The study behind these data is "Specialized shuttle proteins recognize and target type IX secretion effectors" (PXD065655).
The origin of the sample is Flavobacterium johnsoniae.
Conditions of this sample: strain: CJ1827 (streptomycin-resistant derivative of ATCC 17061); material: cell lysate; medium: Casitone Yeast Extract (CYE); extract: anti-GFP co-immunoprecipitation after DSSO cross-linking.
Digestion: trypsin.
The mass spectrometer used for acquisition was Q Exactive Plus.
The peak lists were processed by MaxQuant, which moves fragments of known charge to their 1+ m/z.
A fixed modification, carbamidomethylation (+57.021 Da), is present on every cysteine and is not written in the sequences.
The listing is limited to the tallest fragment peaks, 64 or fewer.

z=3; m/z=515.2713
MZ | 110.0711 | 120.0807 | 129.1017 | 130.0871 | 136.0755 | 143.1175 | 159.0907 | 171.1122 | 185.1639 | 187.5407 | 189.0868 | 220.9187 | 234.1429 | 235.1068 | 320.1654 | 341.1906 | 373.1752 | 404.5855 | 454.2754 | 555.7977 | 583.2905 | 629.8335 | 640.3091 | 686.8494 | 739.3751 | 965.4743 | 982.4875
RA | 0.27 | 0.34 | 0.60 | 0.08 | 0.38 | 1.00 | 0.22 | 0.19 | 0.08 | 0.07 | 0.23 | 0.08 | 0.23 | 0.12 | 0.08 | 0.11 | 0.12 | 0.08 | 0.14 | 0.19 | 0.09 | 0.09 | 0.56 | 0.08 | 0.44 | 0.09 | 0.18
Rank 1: STTTITSIVGYWSK
Confidence: 0.90
Mods: none
Theoretical neutral mass: 1542.7930 Da
Share of listed intensity explained: 48%
Cleavages seen: 5 of 13
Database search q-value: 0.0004
Source protein: Hypothetical lipoprotein (Fjoh_0405, A5FMX3)
Protein positions: 193-206
Protein's organism: Flavobacterium johnsoniae
Precursor neutral mass: 1542.792 Da
Residues whose order the peaks leave open: S1-T2, T3-I8, Y11-W12, S13-K14
Fragment ions: 129.10: y1-H2O, 130.09: y1-NH3, 136.08: imm. Y, 159.09: imm. W, 189.09: b2, 234.14: y2, 373.18: b4-H2O, 583.29: y4, 640.31: y5, 739.38: y6